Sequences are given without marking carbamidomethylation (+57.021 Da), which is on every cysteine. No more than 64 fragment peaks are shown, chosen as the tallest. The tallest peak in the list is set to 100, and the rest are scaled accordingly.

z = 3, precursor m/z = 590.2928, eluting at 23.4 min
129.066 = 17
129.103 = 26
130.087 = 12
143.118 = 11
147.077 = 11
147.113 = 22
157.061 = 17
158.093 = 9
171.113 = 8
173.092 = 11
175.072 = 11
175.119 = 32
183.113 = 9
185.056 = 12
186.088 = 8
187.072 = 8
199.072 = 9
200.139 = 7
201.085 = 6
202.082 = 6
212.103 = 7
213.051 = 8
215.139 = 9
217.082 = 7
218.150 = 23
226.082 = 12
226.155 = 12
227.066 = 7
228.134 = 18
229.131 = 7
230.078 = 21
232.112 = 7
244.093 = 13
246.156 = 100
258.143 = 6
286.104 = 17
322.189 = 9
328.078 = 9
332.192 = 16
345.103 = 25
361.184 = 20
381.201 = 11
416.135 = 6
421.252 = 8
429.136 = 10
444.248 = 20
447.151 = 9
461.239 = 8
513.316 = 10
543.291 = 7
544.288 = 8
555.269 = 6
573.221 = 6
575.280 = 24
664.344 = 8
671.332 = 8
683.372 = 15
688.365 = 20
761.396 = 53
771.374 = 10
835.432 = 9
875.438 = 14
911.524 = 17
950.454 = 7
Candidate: GAVAEDGEEPKIEPEAK
Probability: 90%
Mods: none
Elemental formula: C75H121N19O30
Intensity explained: 20%
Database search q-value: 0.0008
Protein: DNA-(apurinic or apyrimidinic site) endonuclease (APEX1, A0ABI7XEN7)
Position in protein: 122-138
Fragment annotation: 129.103 -> y1-H2O+ | 218.150 -> y2+ | 147.113 -> y1+ | 444.248 -> y4+ | 228.134 -> b3+ | 129.066 -> b2+ | 911.524 -> y8+ | 130.087 -> y1-NH3+ | 771.374 -> y14++ | 671.332 -> y12++ | 200.139 -> a3+
Likely co-fragmented peptide: DNDFLNEGQK/2 at m/z 590.28, with 230.078 -> b2+ | 332.192 -> y3+ | 345.103 -> b3+ | 461.239 -> y4+ | 575.280 -> y5+ | 688.365 -> y6+ | 835.432 -> y7+

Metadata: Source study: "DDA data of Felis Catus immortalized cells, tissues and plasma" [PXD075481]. Taxon: Felis catus. Recorded for this sample: material: brain tissue; health: healthy. For digestion, trypsin was used. Spectra were acquired by HCD fragmentation; the instrument was Q Exactive HF.